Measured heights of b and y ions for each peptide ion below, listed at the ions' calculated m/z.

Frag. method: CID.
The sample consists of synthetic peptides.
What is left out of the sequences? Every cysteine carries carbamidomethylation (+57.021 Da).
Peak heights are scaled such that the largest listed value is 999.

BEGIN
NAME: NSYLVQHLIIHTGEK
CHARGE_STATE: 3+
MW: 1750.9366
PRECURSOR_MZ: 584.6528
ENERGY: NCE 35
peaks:
167.092[2] = y3^2;
202.082[47] = b2;
276.155[18] = y2;
286.145[18] = y5^2;
333.177[14] = y3;
365.146[130] = b3;
399.229[53] = y7^2;
421.711[27] = b7^2;
434.225[52] = y4;
455.771[49] = y8^2;
478.230[91] = b4;
478.253[91] = b8^2;
524.301[50] = y9^2;
534.795[71] = b9^2;
571.283[100] = y5;
577.298[101] = b5;
588.330[6] = y10^2;
637.864[259] = y11^2;
684.367[174] = y6;
694.406[643] = y12^2;
705.357[36] = b6;
710.391[16] = b12^2;
738.902[31] = b13^2;
775.938[999] = y13^2;
797.452[68] = y7;
803.423[110] = b14^2;
819.454[140] = y14^2;
842.416[30] = b7;
910.536[25] = y8;
955.500[43] = b8;
1047.595[4] = y9;
1068.584[5] = b9;
1181.668[10] = b10
END

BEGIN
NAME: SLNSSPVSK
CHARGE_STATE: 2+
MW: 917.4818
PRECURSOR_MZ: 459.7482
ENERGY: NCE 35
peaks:
147.113[6] = y1;
201.123[320] = b2;
234.145[28] = y2;
259.153[1] = y5^2;
315.166[38] = b3;
333.213[3] = y3;
359.690[126] = y7^2;
402.198[49] = b4;
416.232[24] = y8^2;
430.266[71] = y4;
489.230[21] = b5;
517.298[119] = y5;
586.283[7] = b6;
604.330[229] = y6;
685.352[17] = b7;
718.373[999] = y7;
772.384[12] = b8;
831.457[1] = y8
END

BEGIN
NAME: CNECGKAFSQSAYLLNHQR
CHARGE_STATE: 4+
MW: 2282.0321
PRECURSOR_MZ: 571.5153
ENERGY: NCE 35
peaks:
175.119[35] = y1;
185.431[34] = y4^3;
220.622[42] = y3^2;
223.126[5] = y5^3;
260.821[393] = y6^3;
275.081[172] = b2;
277.643[61] = y4^2;
303.178[128] = y2;
315.175[14] = y7^3;
334.185[108] = y5^2;
375.139[43] = b6^2;
390.727[99] = y6^2;
404.123[203] = b3;
410.551[107] = y10^3;
410.657[107] = b7^2;
439.562[54] = y11^3;
440.236[246] = y3;
472.259[196] = y7^2;
484.192[114] = b8^2;
488.585[147] = y12^3;
507.778[185] = y8^2;
512.264[43] = y13^3;
527.708[144] = b9^2;
551.294[597] = y9^2;
554.279[841] = y4;
554.962[318] = y14^3;
564.154[128] = b4;
573.969[7] = y15^3;
591.737[94] = b10^2;
615.323[291] = y10^2;
627.313[999] = y16^3;
635.253[98] = b11^2;
658.839[589] = y11^2;
667.363[268] = y5;
670.327[925] = y17^3;
670.772[925] = b12^2;
703.647[68] = b18^3;
708.341[384] = y18^3;
732.373[543] = y12^2;
749.271[146] = b6;
752.303[161] = b13^2;
767.892[484] = y13^2;
780.448[165] = y6;
808.845[58] = b14^2;
820.308[41] = b7;
831.939[7] = y14^2;
860.450[33] = y15^2;
865.387[48] = b15^2;
940.465[27] = y16^2;
943.511[97] = y7;
967.376[55] = b8;
990.938[2] = b17^2;
1004.987[5] = y17^2;
1014.548[19] = y8;
1054.408[16] = b9;
1054.968[16] = b18^2;
1101.580[15] = y9;
1182.467[10] = b10;
1534.776[2] = y13
END

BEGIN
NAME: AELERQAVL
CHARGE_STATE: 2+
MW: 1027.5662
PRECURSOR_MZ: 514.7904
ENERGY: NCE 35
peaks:
201.087[28] = b2;
231.170[52] = y2;
300.161[3] = b5^2;
302.207[5] = y3;
314.171[13] = b3;
358.208[1] = y6^2;
364.190[3] = b6^2;
399.709[152] = b7^2;
414.751[61] = y7^2;
430.266[10] = y4;
443.214[13] = b4;
449.243[999] = b8^2;
479.272[3] = y8^2;
586.367[24] = y5;
599.315[24] = b5;
715.410[29] = y6;
727.373[27] = b6;
798.410[178] = b7;
828.494[54] = y7;
897.479[151] = b8;
957.536[1] = y8
END

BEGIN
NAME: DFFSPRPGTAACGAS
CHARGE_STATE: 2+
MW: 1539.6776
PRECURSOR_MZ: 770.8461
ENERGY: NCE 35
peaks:
234.108[2] = y3;
263.103[44] = b2;
394.139[42] = y4;
410.171[55] = b3;
424.208[9] = b7^2;
465.176[20] = y5;
474.222[5] = y10^2;
497.203[96] = b4;
503.243[7] = b9^2;
522.748[94] = y11^2;
536.213[25] = y6;
566.264[137] = y12^2;
574.280[5] = b11^2;
594.256[19] = b5;
637.261[62] = y7;
639.798[149] = y13^2;
654.296[89] = b12^2;
682.806[80] = b13^2;
694.282[22] = y8;
713.333[93] = y14^2;
718.325[999] = b14^2;
750.357[233] = b6;
791.335[195] = y9;
847.410[12] = b7;
904.431[17] = b8;
947.436[20] = y10;
1005.479[37] = b9;
1044.489[250] = y11;
1076.516[54] = b10;
1131.521[211] = y12;
1147.553[90] = b11;
1278.590[7] = y13;
1307.584[44] = b12;
1364.605[10] = b13
END

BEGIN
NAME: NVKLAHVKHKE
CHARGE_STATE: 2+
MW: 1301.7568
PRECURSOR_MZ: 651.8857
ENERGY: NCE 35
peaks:
214.119[26] = b2;
276.155[121] = y2;
332.200[16] = b6^2;
342.214[55] = b3;
389.222[32] = y6^2;
413.214[247] = y3;
445.782[14] = b8^2;
455.298[133] = b4;
481.283[23] = y8^2;
514.312[25] = b9^2;
526.335[97] = b5;
541.309[166] = y4;
545.330[242] = y9^2;
578.359[999] = b10^2;
594.864[99] = y10^2;
640.378[85] = y5;
663.394[78] = b6;
762.462[270] = b7;
777.437[193] = y6;
848.474[216] = y7;
890.557[259] = b8;
961.558[175] = y8;
1027.616[53] = b9;
1089.653[79] = y9;
1155.711[14] = b10;
1188.721[5] = y10
END

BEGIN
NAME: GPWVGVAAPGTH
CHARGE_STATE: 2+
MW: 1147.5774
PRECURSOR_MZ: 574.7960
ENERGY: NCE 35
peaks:
257.124[7] = y2;
277.140[1] = y6^2;
314.146[16] = y3;
341.161[225] = b3;
355.185[44] = y8^2;
404.719[2] = y9^2;
411.199[525] = y4;
440.229[313] = b4;
482.236[491] = y5;
497.251[219] = b5;
497.759[219] = y10^2;
546.285[11] = y11^2;
553.273[502] = y6;
596.319[307] = b6;
652.341[195] = y7;
667.356[383] = b7;
709.363[999] = y8;
738.393[351] = b8;
808.431[205] = y9;
835.446[8] = b9;
892.468[3] = b10;
993.515[19] = b11;
994.510[43] = y10
END

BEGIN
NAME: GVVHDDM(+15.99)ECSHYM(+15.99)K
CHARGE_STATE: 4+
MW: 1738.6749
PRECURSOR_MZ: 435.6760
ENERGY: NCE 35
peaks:
147.113[1] = y1;
157.097[24] = b2;
197.116[1] = b4^2;
254.629[1] = b5^2;
256.166[1] = b3;
281.116[1] = y6^3;
294.148[1] = y2;
297.639[1] = y4^2;
312.143[1] = b6^2;
324.130[1] = y7^3;
341.155[1] = y5^2;
373.142[8] = y8^3;
385.661[8] = b7^2;
393.224[4] = b4;
411.484[10] = y9^3;
421.170[20] = y6^2;
428.497[1] = b11^3;
449.827[3] = y10^3;
450.182[3] = b8^2;
457.212[1] = y3;
482.852[1] = b12^3;
485.691[15] = y7^2;
495.513[19] = y11^3;
508.251[6] = b5;
528.536[999] = y12^3;
531.864[4] = b13^3;
559.209[35] = y8^2;
561.558[3] = y13^3;
573.713[1] = b10^2;
594.270[1] = y4;
616.723[2] = y9^2;
623.278[3] = b6;
642.243[1] = b11^2;
674.236[17] = y10^2;
681.302[1] = y5;
742.766[1] = y11^2;
770.314[1] = b7;
841.333[1] = y6
END

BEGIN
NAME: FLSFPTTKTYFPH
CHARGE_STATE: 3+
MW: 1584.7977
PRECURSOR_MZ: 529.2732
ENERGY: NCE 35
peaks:
156.077[4] = y1;
253.130[13] = y2;
261.160[175] = b2;
282.134[1] = y4^2;
332.658[3] = y5^2;
348.192[14] = b3;
396.706[5] = y6^2;
400.198[13] = y3;
447.229[1] = y7^2;
461.755[3] = b8^2;
495.260[26] = b4;
497.753[6] = y8^2;
512.279[16] = b9^2;
546.280[139] = y9^2;
563.261[11] = y4;
592.313[1] = b5;
593.811[2] = b10^2;
619.814[79] = y10^2;
663.330[999] = y11^2;
664.309[905] = y5;
667.345[1] = b11^2;
693.361[2] = b6;
715.871[3] = b12^2;
719.872[64] = y12^2;
792.404[1] = y6;
794.408[3] = b7;
893.452[1] = y7;
922.503[2] = b8;
994.499[2] = y8;
1091.552[2] = y9;
1186.614[1] = b10;
1333.683[1] = b11
END

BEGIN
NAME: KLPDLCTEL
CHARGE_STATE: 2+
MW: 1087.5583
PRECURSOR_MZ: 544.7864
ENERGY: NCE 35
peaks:
242.186[360] = b2;
261.145[53] = y2;
284.179[6] = b5^2;
339.239[20] = b3;
362.192[146] = y3;
364.194[9] = b6^2;
414.718[119] = b7^2;
454.266[109] = b4;
479.239[999] = b8^2;
522.223[642] = y4;
567.350[430] = b5;
635.307[66] = y5;
727.381[302] = b6;
750.334[41] = y6;
828.428[265] = b7;
847.387[662] = y7;
957.471[765] = b8;
960.471[7] = y8
END

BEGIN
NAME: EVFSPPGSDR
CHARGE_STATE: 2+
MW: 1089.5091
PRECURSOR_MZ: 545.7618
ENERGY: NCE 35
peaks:
175.119[25] = y1;
229.118[79] = b2;
266.130[21] = y5^2;
290.146[17] = y2;
314.656[524] = y6^2;
358.172[165] = y7^2;
376.187[50] = b3;
377.178[19] = y3;
431.706[141] = y8^2;
434.199[33] = y4;
463.219[151] = b4;
481.241[10] = y9^2;
531.252[165] = y5;
560.271[10] = b5;
628.305[999] = y6;
657.324[9] = b6;
714.346[6] = b7;
715.337[244] = y7;
801.378[4] = b8;
862.405[227] = y8;
916.405[9] = b9;
961.474[1] = y9
END

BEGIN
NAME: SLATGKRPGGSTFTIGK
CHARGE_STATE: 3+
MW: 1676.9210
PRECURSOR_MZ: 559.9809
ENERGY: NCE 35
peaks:
201.123[76] = b2;
204.134[28] = y2;
272.160[30] = b3;
283.171[3] = y5^2;
317.218[13] = y3;
333.695[8] = y6^2;
357.716[21] = b7^2;
373.208[16] = b4;
377.211[5] = y7^2;
406.243[7] = b8^2;
418.266[12] = y4;
430.230[9] = b5;
434.232[6] = y9^2;
434.754[6] = b9^2;
463.264[13] = b10^2;
482.759[28] = y10^2;
506.780[27] = b11^2;
624.857[57] = y12^2;
630.838[20] = b13^2;
653.367[266] = y13^2;
666.382[35] = y6;
681.362[28] = b14^2;
703.891[471] = y14^2;
714.426[20] = b7;
737.904[73] = b15^2;
739.410[999] = y15^2;
753.414[23] = y7;
766.415[58] = b16^2;
795.952[9] = y16^2;
810.436[4] = y8;
811.478[4] = b8;
867.457[3] = y9;
868.500[6] = b9;
925.521[3] = b10;
964.510[23] = y10;
1012.553[1] = b11;
1113.601[1] = b12;
1120.611[3] = y11;
1260.670[4] = b13
END